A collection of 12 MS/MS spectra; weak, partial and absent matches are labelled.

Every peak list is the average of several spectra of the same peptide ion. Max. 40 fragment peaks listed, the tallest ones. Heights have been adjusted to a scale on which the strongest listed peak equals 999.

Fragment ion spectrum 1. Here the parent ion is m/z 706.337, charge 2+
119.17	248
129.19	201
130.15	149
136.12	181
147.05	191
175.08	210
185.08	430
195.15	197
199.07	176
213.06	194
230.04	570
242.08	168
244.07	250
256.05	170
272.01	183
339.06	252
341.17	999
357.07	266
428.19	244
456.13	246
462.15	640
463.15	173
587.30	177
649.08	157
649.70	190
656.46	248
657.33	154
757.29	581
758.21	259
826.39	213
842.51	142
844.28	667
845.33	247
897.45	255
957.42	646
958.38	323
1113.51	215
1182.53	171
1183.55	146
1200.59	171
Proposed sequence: TQYSFSHVPSMK [90%]
Modifications: none | Bonds covered: 3 of 11
Labelled peaks:
* 147.05 = y_1
* 462.15 = y_4
* 1182.53 = y_10
* 230.04 = b_2
* 129.19 = y_1-H2O
* 213.06 = b_2-NH3
* 136.12 = Y immonium
* 1183.55 = y_10+i

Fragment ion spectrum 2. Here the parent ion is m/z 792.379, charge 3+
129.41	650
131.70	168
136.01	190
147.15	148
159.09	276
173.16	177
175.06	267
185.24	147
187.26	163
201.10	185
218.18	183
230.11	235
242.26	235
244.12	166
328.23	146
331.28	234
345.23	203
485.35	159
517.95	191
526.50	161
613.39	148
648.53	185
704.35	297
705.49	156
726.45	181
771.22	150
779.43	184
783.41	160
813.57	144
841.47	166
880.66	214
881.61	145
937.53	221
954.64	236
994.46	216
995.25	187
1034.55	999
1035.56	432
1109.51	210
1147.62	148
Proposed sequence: SATQDILTTHC[+57.0215]IPSAMSDDLKA [90%]
Modifications: carbamidomethylation on C11 | Bonds covered: 9 of 21
Labelled peaks:
* 218.18 = y_2
* 331.28 = y_3
* 779.43 = y_7
* 937.53 = y_9
* 1034.55 = y_10
* 517.95 = y_10^2
* 1147.62 = y_11
* 880.66 = y_16^2
* 994.46 = y_18^2
* 1109.51 = y_20^2
* 159.09 = b_2
* 242.26 = b_3-H2O
* 485.35 = b_5-H2O
* 1035.56 = y_10+i

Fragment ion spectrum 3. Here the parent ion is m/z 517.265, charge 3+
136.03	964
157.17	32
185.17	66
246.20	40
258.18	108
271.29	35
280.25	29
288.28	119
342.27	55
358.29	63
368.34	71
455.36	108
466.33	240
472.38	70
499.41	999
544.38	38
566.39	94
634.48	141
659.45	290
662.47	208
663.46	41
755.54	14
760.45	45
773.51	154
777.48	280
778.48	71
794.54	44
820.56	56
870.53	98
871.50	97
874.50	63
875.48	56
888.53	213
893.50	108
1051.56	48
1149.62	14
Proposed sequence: RGATLYDDPC[+57.0215]ILR [90%]
Modifications: carbamidomethylation on C10 | Bonds covered: 5 of 12
Labelled peaks:
* 288.28 = y_2
* 773.51 = y_6
* 888.53 = y_7
* 1051.56 = y_8
* 499.41 = b_5
* 662.47 = b_6
* 777.48 = b_7
* 1149.62 = b_10
* 157.17 = y_1-H2O
* 271.29 = y_2-NH3
* 544.38 = y_4-NH3
* 755.54 = y_6-H2O
* 870.53 = y_7-H2O
* 368.34 = b_4-H2O
* 760.45 = b_7-NH3
* 874.50 = b_8-H2O
* 566.39 = b_10-H2O^2
* 358.29 = a_4
* 634.48 = a_6
* 136.03 = Y immonium
* 663.46 = b_6+i
* 778.48 = b_7+i

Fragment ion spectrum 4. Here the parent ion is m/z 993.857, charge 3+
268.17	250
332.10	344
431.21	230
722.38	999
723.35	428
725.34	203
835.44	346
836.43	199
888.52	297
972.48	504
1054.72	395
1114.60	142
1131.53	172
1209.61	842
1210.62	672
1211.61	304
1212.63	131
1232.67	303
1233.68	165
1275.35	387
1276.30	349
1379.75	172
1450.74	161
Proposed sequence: VPAYFFFTSGAEVLAFFLHLPAIHER [90%]
Modifications: none | Bonds covered: 10 of 25
Labelled peaks:
* 722.38 = y_6
* 835.44 = y_7
* 972.48 = y_8
* 1232.67 = y_10
* 1379.75 = y_11
* 1450.74 = y_12
* 1054.72 = y_19^2
* 1275.35 = y_22^2
* 268.17 = b_3
* 431.21 = b_4
* 725.34 = b_6
* 723.35 = y_6+i
* 836.43 = y_7+i
* 1233.68 = y_10+i

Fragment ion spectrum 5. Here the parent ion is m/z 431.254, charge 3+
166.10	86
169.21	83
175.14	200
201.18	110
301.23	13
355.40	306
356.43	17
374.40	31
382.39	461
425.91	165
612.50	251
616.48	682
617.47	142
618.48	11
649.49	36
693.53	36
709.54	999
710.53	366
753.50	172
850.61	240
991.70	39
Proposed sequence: SQLLPHGASIIR [90%]
Modifications: none | Bonds covered: 5 of 11
Labelled peaks:
* 175.14 = y_1
* 201.18 = y_3^2
* 616.48 = y_6
* 753.50 = y_7
* 850.61 = y_8
* 425.91 = y_8^2
* 301.23 = a_3
* 617.47 = y_6+i

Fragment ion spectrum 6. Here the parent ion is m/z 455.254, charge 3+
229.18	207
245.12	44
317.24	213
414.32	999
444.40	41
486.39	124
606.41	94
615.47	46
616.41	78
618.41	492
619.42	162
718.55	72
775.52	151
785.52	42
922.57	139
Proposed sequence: RFISEIGFPAAR [90%]
Modifications: none | Bonds covered: 3 of 11
Labelled peaks:
* 317.24 = y_3
* 414.32 = y_4
* 618.41 = y_6
* 229.18 = y_2-NH3
* 486.39 = b_4-H2O
* 615.47 = b_5-H2O
* 616.41 = b_5-NH3
* 785.52 = b_7-H2O
* 718.55 = a_6
* 775.52 = a_7
* 922.57 = a_8
* 619.42 = y_6+i

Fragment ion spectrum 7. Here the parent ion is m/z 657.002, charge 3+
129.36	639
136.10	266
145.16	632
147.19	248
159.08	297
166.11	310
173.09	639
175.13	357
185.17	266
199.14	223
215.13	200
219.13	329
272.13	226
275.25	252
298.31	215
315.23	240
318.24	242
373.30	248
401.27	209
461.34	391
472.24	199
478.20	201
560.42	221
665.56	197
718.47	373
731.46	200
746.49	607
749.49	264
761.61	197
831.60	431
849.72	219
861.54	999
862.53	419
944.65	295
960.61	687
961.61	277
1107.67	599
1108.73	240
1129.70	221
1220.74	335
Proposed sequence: TAVM[+15.9949]AMQLFVDGEVWKK [85%]; alternatively TAVMAM[+15.9949]QLFVDGEVWKK [10%]
Modifications: oxidation on M4 | Bonds covered: 11 of 16
Labelled peaks (first sequence):
* 147.19 = y_1
* 275.25 = y_2
* 461.34 = y_3
* 560.42 = y_4
* 746.49 = y_6
* 861.54 = y_7
* 960.61 = y_8
* 1107.67 = y_9
* 1220.74 = y_10
* 849.72 = y_14^2
* 173.09 = b_2
* 272.13 = b_3
* 749.49 = b_7
* 401.27 = b_4-H2O
* 145.16 = a_2
* 731.46 = b_7-H2O or y_12-H2O^2
* 159.08 = W immonium
* 961.61 = y_8+i
* 1108.73 = y_9+i

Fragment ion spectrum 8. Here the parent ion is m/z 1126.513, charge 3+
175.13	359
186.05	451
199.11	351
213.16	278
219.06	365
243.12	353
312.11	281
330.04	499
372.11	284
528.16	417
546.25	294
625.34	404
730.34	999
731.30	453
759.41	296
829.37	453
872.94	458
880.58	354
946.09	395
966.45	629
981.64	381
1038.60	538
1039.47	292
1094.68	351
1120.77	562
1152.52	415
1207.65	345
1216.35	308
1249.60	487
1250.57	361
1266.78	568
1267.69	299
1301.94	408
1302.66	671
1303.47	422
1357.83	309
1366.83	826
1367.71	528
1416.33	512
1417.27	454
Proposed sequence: SGGQSEVEATQNLN[+0.9840]AMNQGPNPWHVSFSYAR [30%]; alternatively SGGQSEVEATQN[+0.9840]LNAMNQGPNPWHVSFSYAR [20%]; alternatively SGGQSEVEATQNLNAMNQGPN[+0.9840]PWHVSFSYAR [15%]; alternatively SGGQSEVEATQNLNAMN[+0.9840]QGPNPWHVSFSYAR [10%]
Labelled peaks (first sequence):
* 175.13 = y_1
* 730.34 = y_6
* 829.37 = y_7
* 966.45 = y_8
* 1152.52 = y_9
* 1249.60 = y_10
* 759.41 = y_13^2
* 880.58 = y_15^2
* 946.09 = y_16^2
* 981.64 = y_17^2
* 1216.35 = y_21^2
* 1302.66 = y_23^2
* 330.04 = b_4
* 546.25 = b_6
* 312.11 = b_4-H2O
* 528.16 = b_6-H2O
* 1120.77 = p-H2O^3
* 731.30 = y_6+i
* 1250.57 = y_10+i

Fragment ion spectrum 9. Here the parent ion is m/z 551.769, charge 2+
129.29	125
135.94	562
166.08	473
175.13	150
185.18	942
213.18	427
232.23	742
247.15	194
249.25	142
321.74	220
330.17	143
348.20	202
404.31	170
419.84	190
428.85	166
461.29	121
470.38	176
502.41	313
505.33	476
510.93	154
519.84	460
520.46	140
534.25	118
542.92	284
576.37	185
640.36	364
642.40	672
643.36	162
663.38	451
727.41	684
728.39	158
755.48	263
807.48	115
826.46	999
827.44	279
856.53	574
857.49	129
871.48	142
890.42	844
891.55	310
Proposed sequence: VM[+15.9949]TLHTGDGR [99%]
Modifications: oxidation on M2 | Bonds covered: 8 of 9
Labelled peaks:
* 175.13 = y_1
* 232.23 = y_2
* 404.31 = y_4
* 505.33 = y_5
* 642.40 = y_6
* 321.74 = y_6^2
* 755.48 = y_7
* 856.53 = y_8
* 428.85 = y_8^2
* 502.41 = y_9^2
* 247.15 = b_2
* 348.20 = b_3
* 461.29 = b_4
* 871.48 = b_8
* 419.84 = y_8-H2O^2
* 330.17 = b_3-H2O or y_3-NH3
* 542.92 = p-H2O^2
* 643.36 = y_6+i
* 857.49 = y_8+i

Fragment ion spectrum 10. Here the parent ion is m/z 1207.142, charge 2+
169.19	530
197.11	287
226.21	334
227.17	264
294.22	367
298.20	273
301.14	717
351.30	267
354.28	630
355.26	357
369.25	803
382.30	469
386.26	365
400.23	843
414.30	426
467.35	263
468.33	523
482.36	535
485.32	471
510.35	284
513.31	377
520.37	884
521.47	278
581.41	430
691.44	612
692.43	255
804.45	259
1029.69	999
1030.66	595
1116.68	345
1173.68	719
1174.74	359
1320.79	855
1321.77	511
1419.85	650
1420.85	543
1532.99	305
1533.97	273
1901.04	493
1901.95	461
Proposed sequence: VGGADIPVTAIVFGSPQIGNPEFK [99%]
Modifications: none | Bonds covered: 12 of 23
Labelled peaks:
* 294.22 = y_2
* 520.37 = y_4
* 691.44 = y_6
* 804.45 = y_7
* 1029.69 = y_9
* 1116.68 = y_10
* 1173.68 = y_11
* 1320.79 = y_12
* 1419.85 = y_13
* 1532.99 = y_14
* 1901.04 = y_18
* 400.23 = b_5
* 513.31 = b_6
* 197.11 = b_3-NH3
* 382.30 = b_5-H2O
* 485.32 = a_6
* 521.47 = y_4+i
* 692.43 = y_6+i
* 1030.66 = y_9+i
* 1174.74 = y_11+i
* 1321.77 = y_12+i
* 1420.85 = y_13+i
* 1533.97 = y_14+i
* 1901.95 = y_18+i

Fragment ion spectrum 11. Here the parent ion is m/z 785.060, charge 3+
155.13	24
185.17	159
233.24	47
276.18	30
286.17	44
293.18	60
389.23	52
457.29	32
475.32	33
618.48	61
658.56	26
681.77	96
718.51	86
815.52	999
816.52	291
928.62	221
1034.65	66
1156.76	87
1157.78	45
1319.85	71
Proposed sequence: VIQNYLGDMYEVLPSYGHVR [90%]
Modifications: none | Bonds covered: 6 of 19
Labelled peaks:
* 718.51 = y_6
* 815.52 = y_7
* 928.62 = y_8
* 1156.76 = y_10
* 1319.85 = y_11
* 618.48 = b_5
* 1034.65 = b_9
* 185.17 = a_2
* 816.52 = y_7+i
* 1157.78 = y_10+i

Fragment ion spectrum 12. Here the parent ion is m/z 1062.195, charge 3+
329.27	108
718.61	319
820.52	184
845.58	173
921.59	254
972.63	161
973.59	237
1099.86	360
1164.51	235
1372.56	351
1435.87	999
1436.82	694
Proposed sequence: SALVASELSEIDAFGC[+57.0215]VPHDIEEVTPGITK [60%]
Labelled peaks:
* 973.59 = y_9
* 1435.87 = y_13
* 718.61 = y_13^2
* 1099.86 = y_20^2
* 1164.51 = y_21^2
* 1372.56 = y_25^2
* 1436.82 = y_13+i

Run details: Species: Zea mays. Peptides were fragmented with HCD. Fragment m/z values are accurate only to about 0.5.